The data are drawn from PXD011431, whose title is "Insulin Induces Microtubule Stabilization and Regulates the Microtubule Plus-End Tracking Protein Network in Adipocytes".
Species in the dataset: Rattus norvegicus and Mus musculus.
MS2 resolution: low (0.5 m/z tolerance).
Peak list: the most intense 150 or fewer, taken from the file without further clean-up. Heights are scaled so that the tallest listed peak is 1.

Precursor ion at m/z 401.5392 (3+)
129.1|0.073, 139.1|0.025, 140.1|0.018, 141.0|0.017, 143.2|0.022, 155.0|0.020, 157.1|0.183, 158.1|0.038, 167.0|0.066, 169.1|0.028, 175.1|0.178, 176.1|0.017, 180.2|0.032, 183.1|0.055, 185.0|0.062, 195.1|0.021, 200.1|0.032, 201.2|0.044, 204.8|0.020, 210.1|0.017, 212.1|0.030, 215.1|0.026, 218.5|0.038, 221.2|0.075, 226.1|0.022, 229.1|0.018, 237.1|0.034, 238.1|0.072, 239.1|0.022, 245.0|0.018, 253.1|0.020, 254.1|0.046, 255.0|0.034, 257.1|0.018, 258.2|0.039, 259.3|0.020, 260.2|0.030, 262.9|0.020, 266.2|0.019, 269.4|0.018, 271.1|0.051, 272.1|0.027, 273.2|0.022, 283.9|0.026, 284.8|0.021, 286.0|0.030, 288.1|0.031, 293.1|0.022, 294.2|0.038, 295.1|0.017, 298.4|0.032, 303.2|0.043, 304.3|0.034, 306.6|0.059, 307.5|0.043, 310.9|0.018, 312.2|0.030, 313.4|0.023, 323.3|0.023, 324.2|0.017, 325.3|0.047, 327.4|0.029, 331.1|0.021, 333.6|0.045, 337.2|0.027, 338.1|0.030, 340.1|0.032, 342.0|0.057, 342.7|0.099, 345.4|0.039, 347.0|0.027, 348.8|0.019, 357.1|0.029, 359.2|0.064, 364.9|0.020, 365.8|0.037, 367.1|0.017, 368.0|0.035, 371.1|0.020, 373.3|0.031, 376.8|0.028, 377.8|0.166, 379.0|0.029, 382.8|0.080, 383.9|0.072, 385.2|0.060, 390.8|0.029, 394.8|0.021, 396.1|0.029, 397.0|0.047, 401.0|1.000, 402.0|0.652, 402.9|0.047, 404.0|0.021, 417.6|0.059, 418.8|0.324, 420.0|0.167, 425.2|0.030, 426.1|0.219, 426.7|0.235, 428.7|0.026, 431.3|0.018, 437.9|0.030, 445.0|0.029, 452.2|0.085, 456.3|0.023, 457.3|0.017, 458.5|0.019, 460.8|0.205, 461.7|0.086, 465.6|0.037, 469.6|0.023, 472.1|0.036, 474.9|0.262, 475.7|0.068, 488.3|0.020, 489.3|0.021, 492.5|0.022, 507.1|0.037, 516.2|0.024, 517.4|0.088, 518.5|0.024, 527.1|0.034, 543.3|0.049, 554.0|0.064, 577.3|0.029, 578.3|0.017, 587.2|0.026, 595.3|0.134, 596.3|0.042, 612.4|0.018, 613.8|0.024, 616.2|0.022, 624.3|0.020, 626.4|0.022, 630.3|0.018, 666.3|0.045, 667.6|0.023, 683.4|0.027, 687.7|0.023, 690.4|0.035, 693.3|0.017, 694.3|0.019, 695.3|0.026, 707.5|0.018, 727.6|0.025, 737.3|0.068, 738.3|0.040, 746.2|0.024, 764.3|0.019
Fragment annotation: 175.1 = y1 +R, 359.2 = y3 +PS, 612.4 = y5 +PR, 683.4 = y6 +A, 342.7 = y6++, 377.8 = y7++ +A, 426.7 = y8++ +P, 185.0 = b2 +AL, 460.8 = y9-H3PO4++, 254.1 = b3-H3PO4, 157.1 = a2 or y1-H2O
Ranking:
* ALS[Phospho]PAAPRPSR (99%)
Elemental formula: C48H84N17O17P | Theoretical neutral mass: 1201.5969 Da | Error: -0.9 ppm | Explained intensity: 15%